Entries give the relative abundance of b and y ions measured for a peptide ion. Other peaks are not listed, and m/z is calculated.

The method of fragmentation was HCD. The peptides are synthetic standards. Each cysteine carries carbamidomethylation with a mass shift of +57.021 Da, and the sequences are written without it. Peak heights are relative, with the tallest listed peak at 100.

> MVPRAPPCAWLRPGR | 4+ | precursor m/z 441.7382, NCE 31
175.119 3 y1
231.116 4 b2
329.193 2 y3
428.251 3 y7++
508.266 2 y8++
511.945 100 y13+++
544.968 9 y14+++
556.793 4 y9++
605.319 4 y10++
640.838 5 y11++

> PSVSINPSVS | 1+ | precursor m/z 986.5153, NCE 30
185.092 34 b2
284.160 57 b3
371.193 90 b4
389.203 76 y4
484.277 27 b5
503.246 37 y5
598.320 100 b6
881.473 33 b9

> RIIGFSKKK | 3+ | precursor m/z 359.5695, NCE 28
147.113 14 y1
245.671 11 y4++
270.192 65 b2
275.208 23 y2
319.205 9 y5++
383.277 8 b3
403.303 9 y3
440.298 100 b4
465.798 7 b8++
490.335 35 y4
587.366 21 b5
637.403 10 y5
674.398 8 b6
694.425 16 y6
802.493 10 b7

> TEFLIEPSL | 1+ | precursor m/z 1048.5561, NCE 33
132.102 2 y1
219.134 25 y2
231.098 55 b2
316.187 34 y3
378.166 100 b3
445.229 7 y4
491.250 37 b4
604.334 6 b5
733.377 2 b6

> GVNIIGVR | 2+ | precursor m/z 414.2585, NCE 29
157.097 31 b2
175.119 20 y1
271.140 43 b3
274.187 3 y2
331.209 50 y3
384.224 6 b4
444.293 100 y4
557.377 30 y5
671.420 90 y6

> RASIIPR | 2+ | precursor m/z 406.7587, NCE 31
175.119 60 y1
228.146 3 b2
271.176 1 b5++
272.172 32 y2
315.178 7 b3
385.256 13 y3
428.262 51 b4
498.340 11 y4
541.346 100 b5
585.372 49 y5
638.398 14 b6
656.409 77 y6

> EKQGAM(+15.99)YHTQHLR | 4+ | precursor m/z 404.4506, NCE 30
175.119 44 y1
213.135 25 y3++
258.145 2 b2
264.481 7 y6+++
288.203 68 y2
318.835 11 y7+++
327.688 29 y5++
367.847 3 y8+++
386.203 9 b3
391.526 17 y9+++
396.217 100 y6++
410.533 16 y10+++
425.262 61 y3
443.225 3 b4
477.749 79 y7++
481.213 3 b8++
551.267 54 y8++
553.320 40 y4
586.785 11 y9++
615.296 14 y10++
654.368 94 y5
791.427 26 y6
954.490 7 y7

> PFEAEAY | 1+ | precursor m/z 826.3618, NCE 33
182.081 8 y1
245.128 85 b2
253.118 7 y2
374.171 100 b3
382.161 2 y3
445.208 55 b4
574.251 29 b5
645.288 15 b6

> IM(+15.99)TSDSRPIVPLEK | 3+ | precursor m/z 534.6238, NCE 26
147.113 4 y1
261.127 15 b2
276.155 2 y2
362.174 2 b3
404.187 2 b7++
486.292 6 y4
519.819 40 y9++
558.790 2 b10++
564.233 5 b5
577.332 3 y10++
607.316 1 b11++
620.848 11 y11++
671.372 100 y12++
744.890 43 y13++
795.497 2 y7

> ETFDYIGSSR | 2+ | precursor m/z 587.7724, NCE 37
175.119 20 y1
231.098 9 b2
262.151 6 y2
349.183 8 y3
406.204 100 y4
519.289 64 y5
682.352 76 y6
797.379 53 y7
944.447 42 y8
1045.495 3 y9

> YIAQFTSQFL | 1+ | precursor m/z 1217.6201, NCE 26
277.155 36 b2
407.229 17 y3
476.250 35 b4
595.309 56 y5
623.319 69 b5
724.366 55 b6
742.377 28 y6
811.398 38 b7
870.436 29 y7
939.457 88 b8
941.473 29 y8
1086.526 100 b9

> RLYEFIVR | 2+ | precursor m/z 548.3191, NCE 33
175.119 100 y1
274.187 7 y2
534.340 29 y4
562.298 39 b4
663.382 13 y5
709.367 61 b5
822.451 64 b6
826.446 43 y6
921.519 49 b7
939.530 60 y7

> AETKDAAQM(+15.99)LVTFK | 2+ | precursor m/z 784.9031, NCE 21
147.113 7 y1
201.087 6 b2
294.181 13 y2
302.135 5 b3
395.229 38 y3
430.230 5 b4
481.716 3 b9++
494.297 8 y4
538.258 2 b10++
545.257 16 b5
607.381 5 y5
616.294 11 b6
634.339 15 y11++
638.316 6 b12++
684.863 100 y12++
687.331 9 b7
711.850 3 b13++
749.385 5 y13++
754.417 7 y6
815.389 5 b8
882.475 10 y7
953.512 11 y8
962.425 3 b9
1024.550 16 y9
1075.509 8 b10
1139.577 31 y10
1174.577 21 b11
1275.625 8 b12
1422.693 5 b13